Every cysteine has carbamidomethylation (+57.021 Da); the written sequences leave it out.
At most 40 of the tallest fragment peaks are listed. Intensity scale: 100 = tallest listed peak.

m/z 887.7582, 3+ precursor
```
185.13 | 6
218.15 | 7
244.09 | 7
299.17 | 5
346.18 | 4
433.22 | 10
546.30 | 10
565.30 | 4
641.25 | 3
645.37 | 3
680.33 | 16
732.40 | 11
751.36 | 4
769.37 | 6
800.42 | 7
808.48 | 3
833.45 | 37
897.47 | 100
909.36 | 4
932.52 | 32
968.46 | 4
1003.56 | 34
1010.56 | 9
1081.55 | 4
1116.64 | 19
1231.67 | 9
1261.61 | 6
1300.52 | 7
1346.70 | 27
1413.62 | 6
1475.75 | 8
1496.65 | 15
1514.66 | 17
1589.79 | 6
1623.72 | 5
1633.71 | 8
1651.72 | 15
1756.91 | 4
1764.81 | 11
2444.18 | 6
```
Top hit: GCGPEGDHVYLDLTHLPPEQLDAK
Probability correct: 90%
Mods: only the fixed ones; Molecular formula: C116H177N31O39S; Monoisotopic mass: 2660.2541 Da; Taxon: Streptomyces rimosus; Precursor neutral mass: 2660.253 Da; Residues the ladder does not order: G1-V9, Y10-D12, P18-D22, A23-K24
Peak labels: 218.15 = y2+ +AK, 800.42 = y7+, 897.47 = y8+ +P, 1010.56 = y9+ +L, 909.36 = b9+, 1300.52 = b12+ +YLD, 1413.62 = b13+ +L, 1514.66 = b14+ +T, 1651.72 = b15+ +H, 1764.81 = b16+ +L, 565.30 = y10-H2O++, 1496.65 = b14-H2O+, 1633.71 = b15-H2O+, 1623.72 = a15+, 680.33 = internal PPEQLD

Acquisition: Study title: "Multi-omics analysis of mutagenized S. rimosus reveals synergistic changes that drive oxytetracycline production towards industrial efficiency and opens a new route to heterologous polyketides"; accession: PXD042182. The sample material stems from Streptomyces rimosus subsp. rimosus. Conditions of this sample: material: cells. Proteolytic enzyme: trypsin. These spectra were measured on Q Exactive HF. Fragments with a clear isotope pattern were recalculated as singly charged ions.